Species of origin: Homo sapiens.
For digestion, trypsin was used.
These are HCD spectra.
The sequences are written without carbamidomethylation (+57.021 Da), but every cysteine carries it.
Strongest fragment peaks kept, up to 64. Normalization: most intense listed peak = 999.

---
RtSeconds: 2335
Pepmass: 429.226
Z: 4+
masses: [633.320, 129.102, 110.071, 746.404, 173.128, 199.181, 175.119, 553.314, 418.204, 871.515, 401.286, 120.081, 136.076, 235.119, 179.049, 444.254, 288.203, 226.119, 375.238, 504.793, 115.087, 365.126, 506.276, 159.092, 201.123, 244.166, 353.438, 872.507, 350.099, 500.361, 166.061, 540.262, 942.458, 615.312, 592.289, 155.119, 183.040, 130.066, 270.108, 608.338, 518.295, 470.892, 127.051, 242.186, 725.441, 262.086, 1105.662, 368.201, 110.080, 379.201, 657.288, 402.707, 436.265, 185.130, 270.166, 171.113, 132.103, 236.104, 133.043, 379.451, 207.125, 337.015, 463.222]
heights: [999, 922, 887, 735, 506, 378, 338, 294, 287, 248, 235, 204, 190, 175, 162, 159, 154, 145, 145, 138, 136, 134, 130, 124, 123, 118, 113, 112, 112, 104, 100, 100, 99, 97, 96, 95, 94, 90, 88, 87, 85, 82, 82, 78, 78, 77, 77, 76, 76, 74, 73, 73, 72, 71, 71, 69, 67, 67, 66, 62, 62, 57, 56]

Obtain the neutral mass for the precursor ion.
1712.875 Da, i.e. (m/z − 1.00728) × 4.

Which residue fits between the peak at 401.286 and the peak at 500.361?
A gap of 99.075 fits valine (V), residue mass 99.068.

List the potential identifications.
NPGDPQPHFSHVILR - firm, 99%

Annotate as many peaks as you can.
immonium H	110.071
immonium F	120.081
y1	175.119
int(PGD)	270.108
y2	288.203
y3	401.286
y7(2+)	436.265
y11(3+)	444.254
y4	500.361
y8(2+)	504.793
y9(2+)	553.314
y10-H2O(2+)	608.338
y7	871.515

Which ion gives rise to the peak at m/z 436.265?
The identity of the m/z 436.265 peak is y7(2+): the last 7 residues (FSHVILR), charge 2+.

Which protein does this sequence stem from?
von Willebrand factor A domain-containing protein 7 (VWA7, Q9Y334), residues 645 to 659.